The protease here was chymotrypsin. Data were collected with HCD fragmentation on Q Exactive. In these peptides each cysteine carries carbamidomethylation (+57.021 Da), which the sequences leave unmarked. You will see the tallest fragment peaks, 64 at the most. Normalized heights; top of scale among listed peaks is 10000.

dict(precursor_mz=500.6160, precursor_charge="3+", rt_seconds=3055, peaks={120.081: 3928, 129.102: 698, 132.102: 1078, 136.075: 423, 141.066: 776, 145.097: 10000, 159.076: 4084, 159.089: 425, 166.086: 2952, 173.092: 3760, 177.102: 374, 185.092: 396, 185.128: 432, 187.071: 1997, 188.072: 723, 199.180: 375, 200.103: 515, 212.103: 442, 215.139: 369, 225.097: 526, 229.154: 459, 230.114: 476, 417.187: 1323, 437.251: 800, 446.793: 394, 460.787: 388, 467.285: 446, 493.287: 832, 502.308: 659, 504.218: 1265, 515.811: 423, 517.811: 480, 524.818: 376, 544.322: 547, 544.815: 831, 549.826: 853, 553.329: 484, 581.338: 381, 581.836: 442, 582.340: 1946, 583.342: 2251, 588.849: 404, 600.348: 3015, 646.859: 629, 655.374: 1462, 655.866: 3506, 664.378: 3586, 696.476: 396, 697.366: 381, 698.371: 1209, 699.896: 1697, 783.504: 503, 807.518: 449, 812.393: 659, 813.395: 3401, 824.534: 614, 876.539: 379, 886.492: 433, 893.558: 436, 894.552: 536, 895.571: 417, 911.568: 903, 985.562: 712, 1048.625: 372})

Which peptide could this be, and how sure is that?
TAQTLVRILSHGGF (very high)

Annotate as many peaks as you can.
y1 (166.086); y4 (417.187); y5 (504.218); y8 (886.492); y9 (985.562); y9^2 (493.287); y10^2 (549.826); y11^2 (600.348); y12^2 (664.378); y13^2 (699.896); b2 (173.092); y12-H2O^2 (655.374); y12-NH3^2 (655.866); a2 (145.097); int(AQ) (200.103); int(QT-H2O) (212.103); int(TL) (215.139); int(SH) (225.097); int(QT) (230.114); immonium F (120.081)

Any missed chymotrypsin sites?
The chain stayed uncut after L5 and L9, which makes 2.

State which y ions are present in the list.
y1, y4, y5, y8, y9, y10, y11, y12 and y13.